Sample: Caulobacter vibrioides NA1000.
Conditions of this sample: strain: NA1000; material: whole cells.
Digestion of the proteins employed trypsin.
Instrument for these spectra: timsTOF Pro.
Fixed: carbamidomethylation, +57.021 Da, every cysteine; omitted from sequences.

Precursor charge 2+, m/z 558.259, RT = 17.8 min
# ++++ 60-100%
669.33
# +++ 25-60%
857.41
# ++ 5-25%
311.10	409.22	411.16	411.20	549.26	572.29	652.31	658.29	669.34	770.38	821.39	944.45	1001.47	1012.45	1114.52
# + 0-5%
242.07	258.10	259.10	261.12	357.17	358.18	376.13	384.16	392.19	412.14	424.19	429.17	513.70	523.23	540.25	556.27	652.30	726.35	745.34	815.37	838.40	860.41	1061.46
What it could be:
#1 NGSSTPYYAR (firm)
Calculated monoisotopic mass: 1114.5043 Da
Cleavages seen: 7 of 9
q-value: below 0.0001
Source protein: Type I secretion outer membrane protein RsaFa (rsaFa, A0A0H3C731)
Position in protein: 288-297
Species: Caulobacter vibrioides
Stretches of unproven order: Y8-R10
Annotation:
- b3-NH3, 242.07
- b3, 259.10
- y3-NH3, 392.19
- y3, 409.22
- int PYY, 424.19
- b5-H2O, 429.17
- precursor-H2O^2+, 549.26
- y4, 572.29
- y5-NH3, 652.31
- y5, 669.34
- y6, 770.38
- y7, 857.41
- y8, 944.45
- y9, 1001.47